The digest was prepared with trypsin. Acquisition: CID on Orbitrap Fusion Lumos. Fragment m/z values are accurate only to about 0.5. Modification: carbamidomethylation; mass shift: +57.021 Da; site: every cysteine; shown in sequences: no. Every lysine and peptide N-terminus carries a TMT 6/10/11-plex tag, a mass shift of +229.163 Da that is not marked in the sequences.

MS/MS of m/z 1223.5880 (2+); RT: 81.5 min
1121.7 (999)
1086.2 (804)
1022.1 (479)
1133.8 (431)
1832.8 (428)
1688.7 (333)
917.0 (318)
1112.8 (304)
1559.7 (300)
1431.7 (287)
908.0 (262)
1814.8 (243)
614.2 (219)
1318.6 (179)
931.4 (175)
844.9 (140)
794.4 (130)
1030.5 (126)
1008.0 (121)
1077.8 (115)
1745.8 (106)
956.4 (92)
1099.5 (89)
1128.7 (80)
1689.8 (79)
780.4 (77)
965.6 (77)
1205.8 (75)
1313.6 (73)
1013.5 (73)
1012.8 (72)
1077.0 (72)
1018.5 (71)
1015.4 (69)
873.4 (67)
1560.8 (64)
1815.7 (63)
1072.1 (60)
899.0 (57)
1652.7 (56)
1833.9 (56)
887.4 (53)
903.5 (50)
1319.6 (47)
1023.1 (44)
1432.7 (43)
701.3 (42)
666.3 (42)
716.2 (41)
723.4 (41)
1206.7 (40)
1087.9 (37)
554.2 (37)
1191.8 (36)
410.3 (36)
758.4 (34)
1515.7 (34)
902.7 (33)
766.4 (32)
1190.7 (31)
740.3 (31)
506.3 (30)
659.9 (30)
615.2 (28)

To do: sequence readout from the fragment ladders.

Precursor: m/z 1223.5880; charge: 2+; neutral mass: 2445.161 Da.

y series, read from the C-terminus, starting from water plus a proton (19.018):
y(n) 614.2: +595.2 = residues left unassigned
y(n) 701.3: +87.1 = S
y(n) 758.4: +57.1 = G
y(n) 887.4: +129.0 = E
y(n) 1015.4: +128.0 = Q
y(n) 1128.7: +113.3 = L/I
y(n) 1313.6: +184.9 = a mass that would fit A + N, or G + Q
y(n) 1515.7: +202.1 = a mass that would fit A + M, or D + S, or T + T
y(n) 1652.7: +137.0 = H
From the end of the y ladder to the whole peptide (MH+): 793.5 = residues left unassigned

The b-ion series, read from the N-terminus, with a start of 1.007 (one proton):
b2 506.3: +505.3 = a mass that would fit E + F, or E + M(+15.99), or L/I + Y, after taking off the terminal +229.16
b3 666.3: +160.0 = C(+57.02)
b4 723.4: +57.1 = G
b5 794.4: +71.0 = A
b6 931.4: +137.0 = H
b7 1018.5: +87.1 = S
b9 1190.7: +172.2 = a mass that would fit A + T, or D + G
b10 1318.6: +127.9 = Q
b11 1431.7: +113.1 = L/I
b12 1559.7: +128.0 = Q
b13 1688.7: +129.0 = E
b14 1745.8: +57.1 = G
b15 1832.8: +87.0 = S
Going from the last b ion to the whole peptide (MH+ minus water): 595.4 = residues left unassigned

b 1018.5 plus y 1313.6 differs from the neutral mass plus two protons by 115.1 = D
b 1190.7 plus y 1313.6 differs from the neutral mass plus two protons by 57.1 = G

These singly charged ions give only part of the sequence: [gap 505.3]CGAHSDGQLQEGS[gap 595.2]. Read L as L or I.

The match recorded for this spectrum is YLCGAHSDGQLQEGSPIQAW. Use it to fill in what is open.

[TMT6plex]-YL accounts for the 505.3 gap (calc. 505.310).
PIQAW accounts for the 595.2 gap (calc. 595.312).
Total: 2445.159 Da calculated, 2445.161 Da from the precursor.

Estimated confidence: very high, 99%
Labelled peaks:
1121.7  b19^2
1086.2  b18^2
1022.1  b17^2
1832.8  b15
1688.7  b13
917.0  b15^2
1559.7  b12
1431.7  b11
908.0  b15-H2O^2
1814.8  b15-H2O
614.2  y5
1318.6  b10
931.4  b6
844.9  b13^2
794.4  b5
1745.8  b14
956.4  b16-H2O^2
1128.7  y10
1689.8  b13 M+1
780.4  b12^2
1313.6  y12
1018.5  b7
1015.4  y9
873.4  b14^2
1560.8  b12 M+1
1652.7  y15
1833.9  b15 M+1
887.4  y8
903.5  a6
1319.6  b10 M+1
1432.7  b11 M+1
701.3  y6
666.3  b3
723.4  b4
758.4  y7
1515.7  y14
766.4  a5
1190.7  b9
506.3  b2
615.2  y5 M+1